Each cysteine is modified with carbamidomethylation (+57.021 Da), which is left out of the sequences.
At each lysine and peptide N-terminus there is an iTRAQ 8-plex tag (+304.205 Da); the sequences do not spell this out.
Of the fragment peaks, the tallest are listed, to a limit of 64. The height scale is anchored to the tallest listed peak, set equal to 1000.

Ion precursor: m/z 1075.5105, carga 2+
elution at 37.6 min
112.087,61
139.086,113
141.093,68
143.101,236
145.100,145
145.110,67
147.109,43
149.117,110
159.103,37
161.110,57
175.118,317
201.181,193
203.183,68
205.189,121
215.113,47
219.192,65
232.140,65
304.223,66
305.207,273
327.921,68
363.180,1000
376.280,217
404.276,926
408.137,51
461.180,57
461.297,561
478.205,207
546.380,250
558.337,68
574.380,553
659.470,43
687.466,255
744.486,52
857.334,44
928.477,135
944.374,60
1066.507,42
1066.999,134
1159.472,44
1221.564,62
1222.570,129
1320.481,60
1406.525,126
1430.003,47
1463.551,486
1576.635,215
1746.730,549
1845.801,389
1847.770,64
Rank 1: VGLIGSCTNSSYEDMGR
Confidence in the match: 99%
PTMs: only the fixed ones
Formula: C81[13C]7H144N25[15N]O32S2
Mass error: -1.0 ppm
Precursor neutral mass: 2149.006 Da
Residues the ladder does not order: S6-C7, T8-N9, S11-E13
Identified fragments: 175.118 y1, 232.140 y2, 363.180 y3, 478.205 y4, 857.334 y7, 944.374 y8, 1159.472 y10, 1406.525 y12, 1463.551 y13, 1576.635 y14, 1746.730 y16, 404.276 b1, 461.297 b2, 574.380 b3, 687.466 b4, 744.486 b5, 215.113 y2-NH3, 461.180 y4-NH3, 376.280 a1, 659.470 a4, 1066.507 p-H2O++, 1066.999 p-NH3++, 408.137 YED internal, 112.087 immonium R-NH3

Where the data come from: The peptides result from digestion with trypsin. Measured on Q Exactive.